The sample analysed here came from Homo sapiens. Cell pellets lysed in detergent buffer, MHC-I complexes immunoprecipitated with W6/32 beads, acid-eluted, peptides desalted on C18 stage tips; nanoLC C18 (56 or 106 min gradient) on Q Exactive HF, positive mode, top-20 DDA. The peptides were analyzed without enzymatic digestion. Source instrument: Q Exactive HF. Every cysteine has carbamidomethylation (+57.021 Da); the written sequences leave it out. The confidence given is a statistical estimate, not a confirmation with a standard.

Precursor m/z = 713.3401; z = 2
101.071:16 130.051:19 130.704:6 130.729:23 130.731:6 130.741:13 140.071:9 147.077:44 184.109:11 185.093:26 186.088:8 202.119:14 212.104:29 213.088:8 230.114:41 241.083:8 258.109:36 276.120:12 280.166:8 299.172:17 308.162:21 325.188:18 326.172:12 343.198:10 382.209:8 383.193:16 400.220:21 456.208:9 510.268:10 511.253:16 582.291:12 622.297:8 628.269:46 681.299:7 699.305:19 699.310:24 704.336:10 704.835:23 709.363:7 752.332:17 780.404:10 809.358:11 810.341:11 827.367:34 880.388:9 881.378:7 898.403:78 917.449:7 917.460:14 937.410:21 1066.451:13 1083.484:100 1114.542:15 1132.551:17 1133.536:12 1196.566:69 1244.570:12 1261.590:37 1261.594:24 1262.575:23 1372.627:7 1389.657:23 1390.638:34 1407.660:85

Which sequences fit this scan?
  QTLGQAQAHSQEQ: high

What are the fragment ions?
{"a1": 101.071, "y1-NH3": 130.051, "y1": 147.077, "int GQ": 186.088, "a2": 202.119, "b2-H2O": 212.104, "b2-NH3": 213.088, "b2": 230.114, "y2-H2O": 258.109, "y2": 276.120, "int LGQ": 299.172, "b3-H2O": 325.188, "b3-NH3": 326.172, "b3": 343.198, "b4-H2O": 382.209, "b4-NH3": 383.193, "b4": 400.220, "b5-H2O": 510.268, "b5-NH3": 511.253, "b6-NH3": 582.291, "y5": 628.269, "y6-H2O": 681.299, "y6": 699.305, "precursor-H2O 2+": 704.336, "b7-H2O": 709.363, "b8-H2O": 780.404, "y7-H2O": 809.358, "y7-NH3": 810.341, "y7": 827.367, "y8-H2O": 880.388, "y8-NH3": 881.378, "y8": 898.403, "b9-H2O": 917.460, "y10-NH3": 1066.451, "y10": 1083.484, "b11-H2O": 1132.551, "b11-NH3": 1133.536, "y11": 1196.566, "b12-H2O": 1261.594, "b12-NH3": 1262.575}

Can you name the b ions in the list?
b2, b3 and b4.

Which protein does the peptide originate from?
Far upstream element-binding protein 3 (FUBP3, Q96I24), residues 560 to 572.